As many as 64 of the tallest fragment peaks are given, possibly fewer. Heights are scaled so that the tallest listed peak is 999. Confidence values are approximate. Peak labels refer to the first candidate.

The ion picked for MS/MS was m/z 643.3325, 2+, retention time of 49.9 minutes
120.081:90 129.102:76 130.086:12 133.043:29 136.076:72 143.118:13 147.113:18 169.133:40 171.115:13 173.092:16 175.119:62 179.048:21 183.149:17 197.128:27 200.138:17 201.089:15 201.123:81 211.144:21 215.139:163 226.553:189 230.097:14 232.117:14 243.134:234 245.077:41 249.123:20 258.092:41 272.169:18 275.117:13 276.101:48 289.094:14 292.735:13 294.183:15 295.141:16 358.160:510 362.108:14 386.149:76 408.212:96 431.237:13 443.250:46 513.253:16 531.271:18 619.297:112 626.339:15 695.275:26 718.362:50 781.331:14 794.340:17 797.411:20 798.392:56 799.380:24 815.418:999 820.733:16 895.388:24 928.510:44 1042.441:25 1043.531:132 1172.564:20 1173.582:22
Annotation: {"175.12": "y1 +R", "431.24": "y3 +QQ", "619.30": "y5 +GM", "718.36": "y6 +V", "815.42": "y7 +P", "408.21": "y7(2+)", "928.51": "y8 +I", "1043.53": "y9 +D", "1172.56": "y10 +E", "243.13": "b2 +IE", "358.16": "b3 +D", "798.39": "y7-NH3", "215.14": "a2", "169.13": "internal-PV-CO", "183.15": "internal-IP-CO", "197.13": "internal-PV", "211.14": "internal-IP", "245.08": "internal-ED"}
Candidate: IEDIPVGMQQR (99%)
Modifications: none
Molecular formula: C54H92N16O18S
Theoretical neutral mass: 1284.6496 Da
Precursor error: +0.6 ppm
Bonds covered: 8 of 10
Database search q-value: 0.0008
Organism: Fervidobacterium pennivorans
Measured neutral mass: 1284.650 Da
Order not shown by the fragments: G7-M8

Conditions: Taxon: Fervidobacterium pennivorans DSM 9078. Proteolysis: trypsin. The experiment used Orbitrap Exploris 480 as its mass spectrometer.